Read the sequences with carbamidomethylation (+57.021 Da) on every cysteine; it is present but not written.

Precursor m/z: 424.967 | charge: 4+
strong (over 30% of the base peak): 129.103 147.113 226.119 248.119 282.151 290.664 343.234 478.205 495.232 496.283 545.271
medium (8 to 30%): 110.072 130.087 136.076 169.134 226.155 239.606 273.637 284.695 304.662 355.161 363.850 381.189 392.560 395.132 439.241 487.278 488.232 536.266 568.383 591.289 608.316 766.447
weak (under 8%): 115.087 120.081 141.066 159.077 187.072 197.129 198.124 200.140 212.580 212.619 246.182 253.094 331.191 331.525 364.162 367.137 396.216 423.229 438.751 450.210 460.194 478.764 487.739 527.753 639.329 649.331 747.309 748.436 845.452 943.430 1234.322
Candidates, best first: {"KDHNIPQES[+79.9663]PKPVK": 0.99}
Elemental formula: C71H118N21O25P; Theoretical neutral mass: 1695.8345 Da; Explained intensity: 63%; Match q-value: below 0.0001; Order not shown by the fragments: K1-H3, P6-S9, P10-K11
Peaks accounted for:
147.113  y1
246.182  y2
343.234  y3
568.383  y5
284.695  y5 2+
545.271  y9 2+
363.850  y9 3+
381.189  b3
495.232  b4
248.119  b4 2+
608.316  b5
304.662  b5 2+
129.103  y1-H2O
130.087  y1-NH3
766.447  y7-H3PO4
487.739  y8-H2O 2+
488.232  y8-NH3 2+
496.283  y9-H3PO4 2+
536.266  y9-H2O 2+
226.119  b2-H2O
364.162  b3-NH3
478.205  b4-NH3
239.606  b4-NH3 2+
591.289  b5-NH3
169.134  internal PV-CO
197.129  internal PV
226.155  internal PK
253.094  internal DH
355.161  internal PQE
367.137  internal DHN
747.309  internal PQES[+79.9663]PK
110.072  imm H

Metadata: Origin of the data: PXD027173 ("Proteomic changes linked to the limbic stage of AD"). Sample organism: Homo sapiens. The sample: material: brain tissue, entorhinal cortex; clinical group: Alzheimer's disease (Braak stage III-IV); extract: Fe(III)-IMAC phosphopeptide enrichment. Proteins were subjected to digestion with trypsin. MS2 spectra: HCD, acquired on Q Exactive HF.